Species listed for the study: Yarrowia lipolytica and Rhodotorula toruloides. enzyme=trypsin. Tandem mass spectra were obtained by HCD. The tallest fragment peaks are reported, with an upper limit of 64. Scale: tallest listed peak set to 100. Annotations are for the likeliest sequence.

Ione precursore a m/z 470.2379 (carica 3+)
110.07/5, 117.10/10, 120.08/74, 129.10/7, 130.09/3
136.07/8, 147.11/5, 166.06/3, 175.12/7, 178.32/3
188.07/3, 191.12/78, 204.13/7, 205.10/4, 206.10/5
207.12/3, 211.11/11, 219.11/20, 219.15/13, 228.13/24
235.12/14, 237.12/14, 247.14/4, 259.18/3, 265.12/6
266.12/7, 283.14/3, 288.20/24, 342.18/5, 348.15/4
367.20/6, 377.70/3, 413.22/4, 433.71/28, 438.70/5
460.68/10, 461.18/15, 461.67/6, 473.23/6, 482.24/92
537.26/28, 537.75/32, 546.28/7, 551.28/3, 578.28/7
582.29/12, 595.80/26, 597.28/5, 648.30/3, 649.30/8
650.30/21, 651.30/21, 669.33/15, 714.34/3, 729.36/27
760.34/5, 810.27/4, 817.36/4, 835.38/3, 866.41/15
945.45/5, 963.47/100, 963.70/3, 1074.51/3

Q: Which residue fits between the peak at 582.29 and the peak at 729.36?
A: Between the peaks lies a gap of 147.07, matching phenylalanine (F), for which the residue mass is 147.07.

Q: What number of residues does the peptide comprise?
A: It contains 12 residues.

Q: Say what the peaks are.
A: 147.11 y1 +K | 204.13 y2 +G | 367.20 y3 +Y | 582.29 y5 +SQ | 729.36 y6 +F | 866.41 y7 +H | 433.71 y7++ | 963.47 y8 +P | 482.24 y8++ | 595.80 y10++ +VQ | 669.33 y11++ +F | 219.11 b2 +AF | 129.10 y1-H2O | 130.09 y1-NH3 | 473.23 y8-H2O++ | 1074.51 y9-NH3 | 537.26 y9-H2O++ | 537.75 y9-NH3++ | 191.12 a2 | 207.12 internal-PH-CO | 219.15 internal-FV-CO | 228.13 internal-VQ | 235.12 internal-PH | 247.14 internal-FV | 597.28 internal-PHFSQ | 760.34 internal-PHFSQY | 110.07 H immonium | 120.08 F immonium | 136.07 Y immonium

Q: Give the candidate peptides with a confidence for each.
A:
  AFVQPHFSQYGK, very strong

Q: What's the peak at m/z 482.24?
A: That peak, m/z 482.24, is y8++: the last 8 residues (PHFSQYGK), charge 2+.

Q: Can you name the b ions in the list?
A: b2.

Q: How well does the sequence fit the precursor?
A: We calculate m/z 470.2385, so the error is -1.2 ppm.

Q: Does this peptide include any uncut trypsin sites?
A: The peptide contains none.